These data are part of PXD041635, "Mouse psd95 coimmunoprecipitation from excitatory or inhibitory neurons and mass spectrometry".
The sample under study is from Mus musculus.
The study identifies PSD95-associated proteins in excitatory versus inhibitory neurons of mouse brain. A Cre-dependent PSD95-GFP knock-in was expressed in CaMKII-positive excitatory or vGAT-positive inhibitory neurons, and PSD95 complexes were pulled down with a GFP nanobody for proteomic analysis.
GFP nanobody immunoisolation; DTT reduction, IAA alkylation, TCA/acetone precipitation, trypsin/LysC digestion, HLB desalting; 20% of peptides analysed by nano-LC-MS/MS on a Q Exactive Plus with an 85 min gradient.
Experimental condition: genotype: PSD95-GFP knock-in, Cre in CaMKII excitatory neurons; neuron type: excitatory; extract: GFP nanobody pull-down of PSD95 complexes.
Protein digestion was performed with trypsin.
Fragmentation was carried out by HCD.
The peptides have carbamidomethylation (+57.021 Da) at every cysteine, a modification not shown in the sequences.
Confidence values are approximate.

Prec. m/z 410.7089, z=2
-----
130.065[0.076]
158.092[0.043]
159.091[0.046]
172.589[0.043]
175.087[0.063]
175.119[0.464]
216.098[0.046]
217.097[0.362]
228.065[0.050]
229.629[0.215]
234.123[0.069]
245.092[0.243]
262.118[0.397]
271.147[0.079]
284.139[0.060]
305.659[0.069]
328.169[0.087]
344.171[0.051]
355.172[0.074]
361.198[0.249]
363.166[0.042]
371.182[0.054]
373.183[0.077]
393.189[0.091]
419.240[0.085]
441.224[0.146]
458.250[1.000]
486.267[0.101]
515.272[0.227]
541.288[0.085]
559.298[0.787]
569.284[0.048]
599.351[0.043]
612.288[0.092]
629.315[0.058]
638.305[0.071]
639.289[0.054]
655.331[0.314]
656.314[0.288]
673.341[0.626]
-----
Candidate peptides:
1. FGGPTWR, weak
2. GFGPTWR, very weak
These differ by one swap of neighbours.
Matched peaks (top candidate): y1-NH3 at 158.092 | immonium W at 159.091 | y1 at 175.119 | a3 at 234.123 | b3 at 262.118 | y4-H2O++ at 271.147 | y6-H2O++ at 328.169 | y2-NH3 at 344.171 | y2 at 361.198 | y4-H2O at 541.288 | y4 at 559.298 | y6-H2O at 655.331 | y6-NH3 at 656.314 | y6 at 673.341